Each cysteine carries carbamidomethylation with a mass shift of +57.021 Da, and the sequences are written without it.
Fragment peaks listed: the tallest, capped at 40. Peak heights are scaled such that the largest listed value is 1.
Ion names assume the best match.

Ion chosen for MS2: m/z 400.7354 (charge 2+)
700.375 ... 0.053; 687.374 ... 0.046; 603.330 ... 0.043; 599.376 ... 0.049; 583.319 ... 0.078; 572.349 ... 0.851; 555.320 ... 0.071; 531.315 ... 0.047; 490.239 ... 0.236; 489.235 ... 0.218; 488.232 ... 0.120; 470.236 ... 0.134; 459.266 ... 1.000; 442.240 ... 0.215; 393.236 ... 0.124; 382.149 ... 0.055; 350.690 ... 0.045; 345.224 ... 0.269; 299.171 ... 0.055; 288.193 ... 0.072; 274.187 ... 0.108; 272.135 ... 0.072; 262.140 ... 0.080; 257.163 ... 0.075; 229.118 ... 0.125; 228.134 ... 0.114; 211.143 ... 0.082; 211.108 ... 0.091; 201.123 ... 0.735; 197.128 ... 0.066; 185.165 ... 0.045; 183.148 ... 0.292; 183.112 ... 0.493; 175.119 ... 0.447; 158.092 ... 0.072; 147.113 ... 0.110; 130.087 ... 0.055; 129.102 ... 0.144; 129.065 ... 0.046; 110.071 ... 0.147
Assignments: 459.266: y(4) | 572.349: y(5) | 201.123: a(2) | 175.119: y(1) | 345.224: y(3) | 442.240: y(4)-NH3 | 229.118: b(2) | 228.134: int(IN) | 274.187: y(2) | 211.108: b(2)-H2O | 257.163: y(2)-NH3 | 158.092: y(1)-NH3 | 555.320: y(5)-NH3 | 299.171: int(INA)
Top candidate: EVINAVR [0.99]
Mass error: +1.3 ppm
Explained intensity: 59%
Cleavages seen: 5 of 6
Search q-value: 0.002
Protein match: Collagen alpha-3(VI) chain (COL6A3, E1BB91)
Position in protein: 506-512
Protein's organism: Bos taurus
Neutral mass: 799.456 Da
Order not shown by the fragments: E1-V2

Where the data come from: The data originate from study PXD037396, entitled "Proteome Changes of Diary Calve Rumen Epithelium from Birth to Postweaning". The sample was sourced from Bos taurus. Sample details: strain: Holstein; material: rumen epithelium. The enzyme used for digestion was trypsin. The measurements used Q Exactive HF as the mass spectrometer and HCD for fragmentation.